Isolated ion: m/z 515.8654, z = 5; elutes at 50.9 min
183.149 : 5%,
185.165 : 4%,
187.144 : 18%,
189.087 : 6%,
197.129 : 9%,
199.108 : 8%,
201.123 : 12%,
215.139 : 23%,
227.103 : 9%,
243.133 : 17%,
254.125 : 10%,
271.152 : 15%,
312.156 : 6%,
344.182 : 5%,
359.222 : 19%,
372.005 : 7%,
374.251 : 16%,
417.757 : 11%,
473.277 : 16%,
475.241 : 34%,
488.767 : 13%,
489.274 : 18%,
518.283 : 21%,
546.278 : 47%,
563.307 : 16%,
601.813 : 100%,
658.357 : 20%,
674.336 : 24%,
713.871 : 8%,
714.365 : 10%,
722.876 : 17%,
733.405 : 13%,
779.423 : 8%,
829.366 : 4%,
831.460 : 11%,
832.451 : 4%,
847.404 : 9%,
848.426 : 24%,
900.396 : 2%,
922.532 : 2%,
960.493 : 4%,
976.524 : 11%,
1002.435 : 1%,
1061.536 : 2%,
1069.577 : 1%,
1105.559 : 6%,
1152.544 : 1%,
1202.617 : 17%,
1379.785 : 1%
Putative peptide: NRFGAQQDTIEIPEKDLMDKAR
Match probability: 0.99
Chemical formula: C109H179N33O37S
Calculated mass: 2574.2860 Da
Precursor error: +1.8 ppm
From protein: DNA replication licensing factor MCM2 (Mcm2, P97310)
Position in protein: 849-870
Organism: Mus musculus
Order not shown by the fragments: N1-R2, F3-G4, Q7-T9, L17-M18, K20-R22
Assignments:
y10^2+	601.813
b5	546.278
b4	475.241
y7	848.426
b6	674.336
internal-TI	215.139
a5	518.283
y11^2+	658.357
y4	489.274
internal-TI-CO	187.144
y12^2+	722.876
internal-IE	243.133
y10	1202.617
y3	374.251
b2	271.152
y8^2+	488.767
y6	733.405
y8	976.524
b2-NH3	254.125
y12-NH3^2+	714.365
internal-TI-H2O	197.129
internal-PE	227.103
y12-H2O^2+	713.871
y13^2+	779.423
internal-PE-CO	199.108
y9	1105.559
internal-TIE	344.182
b8-NH3	900.396

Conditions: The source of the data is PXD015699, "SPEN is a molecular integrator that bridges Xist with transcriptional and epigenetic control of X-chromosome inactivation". The biological material was derived from Mus musculus. Sample details: material: nuclear extract; extract: GFP-trap immunoprecipitate. The peptides result from digestion with trypsin. Acquisition details: instrument Q Exactive HF-X, fragmentation HCD.